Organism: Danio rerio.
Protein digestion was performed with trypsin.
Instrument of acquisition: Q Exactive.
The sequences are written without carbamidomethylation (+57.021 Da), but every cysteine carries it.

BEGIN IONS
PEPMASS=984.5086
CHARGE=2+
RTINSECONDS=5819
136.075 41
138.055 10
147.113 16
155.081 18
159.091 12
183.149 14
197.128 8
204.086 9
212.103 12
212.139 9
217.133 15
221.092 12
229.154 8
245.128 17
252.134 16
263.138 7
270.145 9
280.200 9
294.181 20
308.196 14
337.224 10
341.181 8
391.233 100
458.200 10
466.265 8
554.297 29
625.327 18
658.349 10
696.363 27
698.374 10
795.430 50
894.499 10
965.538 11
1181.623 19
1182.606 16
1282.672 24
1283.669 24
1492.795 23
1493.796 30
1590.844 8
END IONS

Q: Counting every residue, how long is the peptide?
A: 19 amino acid residues.

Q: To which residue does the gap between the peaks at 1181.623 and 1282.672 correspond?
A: It works out to 101.049, which fits threonine (T) (residue mass 101.048).

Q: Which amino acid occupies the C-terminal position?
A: Lysine, i.e. K.

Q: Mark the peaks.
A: 136.08 imm Y | 147.11 y1 | 155.08 int(GP) | 217.13 int(PF-CO) | 221.09 b2 | 245.13 int(PF) | 252.13 int(GPP) | 294.18 y2 | 308.20 int(PPI) | 391.23 y3 | 458.20 b5-H2O | 554.30 y4 | 625.33 y5 | 696.36 y6 | 698.37 y13(2+) | 795.43 y7 | 894.50 y8 | 965.54 y9 | 1181.62 y11 | 1282.67 y12 | 1283.67 y12+i | 1492.80 y14 | 1493.80 y14+i

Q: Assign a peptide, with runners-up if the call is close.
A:
1. YGTGPPITSEAVVAAYPFK: almost certain

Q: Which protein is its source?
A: Titin isoform X1 (ttn.1, A0AC58GHJ4), residues 15562 to 15580.